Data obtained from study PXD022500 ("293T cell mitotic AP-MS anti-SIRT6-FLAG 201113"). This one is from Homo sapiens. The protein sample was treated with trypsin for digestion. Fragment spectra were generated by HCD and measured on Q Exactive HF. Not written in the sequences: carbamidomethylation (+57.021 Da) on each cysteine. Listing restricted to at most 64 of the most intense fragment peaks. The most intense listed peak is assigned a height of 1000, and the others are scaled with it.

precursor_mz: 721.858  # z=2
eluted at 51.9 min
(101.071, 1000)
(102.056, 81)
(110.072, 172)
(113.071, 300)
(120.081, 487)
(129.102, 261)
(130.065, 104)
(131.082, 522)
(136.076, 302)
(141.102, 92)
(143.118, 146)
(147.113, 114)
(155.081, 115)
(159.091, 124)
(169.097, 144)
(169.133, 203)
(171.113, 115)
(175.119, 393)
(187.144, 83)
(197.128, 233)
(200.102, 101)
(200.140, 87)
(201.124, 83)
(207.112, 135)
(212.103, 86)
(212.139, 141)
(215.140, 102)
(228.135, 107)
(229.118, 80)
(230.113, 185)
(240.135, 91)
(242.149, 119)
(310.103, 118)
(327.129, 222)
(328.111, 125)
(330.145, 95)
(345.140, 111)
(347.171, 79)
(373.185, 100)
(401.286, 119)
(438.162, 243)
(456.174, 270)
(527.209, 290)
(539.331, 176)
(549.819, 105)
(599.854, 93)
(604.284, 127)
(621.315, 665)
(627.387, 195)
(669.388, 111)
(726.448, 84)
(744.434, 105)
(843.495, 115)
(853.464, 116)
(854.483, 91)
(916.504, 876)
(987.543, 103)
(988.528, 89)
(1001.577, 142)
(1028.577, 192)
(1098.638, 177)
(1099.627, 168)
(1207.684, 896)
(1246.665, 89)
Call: (-17.03)-QDTQAPVVPYWR
Probability: 90%
Modified residues: cyclisation to pyroglutamate on the N-terminus
Chemical formula: C67H95N17O19
Calculated monoisotopic mass: 1441.6990 Da
Explained intensity: 39%
Backbone bonds with an ion: 5 of 11
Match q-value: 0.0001
Source protein: Nuclear pore complex protein Nup205 (NUP205, Q92621)
Position in protein: 1797-1808
Taxon: Homo sapiens
Neutral mass: 1441.701 Da
Matched peaks: Imm-Q = 101.071 | y_7 = 916.504 | y_4 = 621.315 | y_1 = 175.119 | Imm-Y = 136.076 | b_5 = 527.209 | b_4 = 456.174 | b_4-H2O = 438.162 | DTQ-H2O internal = 327.129 | y_4-NH3 = 604.284 | b_3 = 328.111 | Imm-W = 159.091 | b_3-H2O = 310.103 | DTQ internal = 345.140 | y_8 = 987.543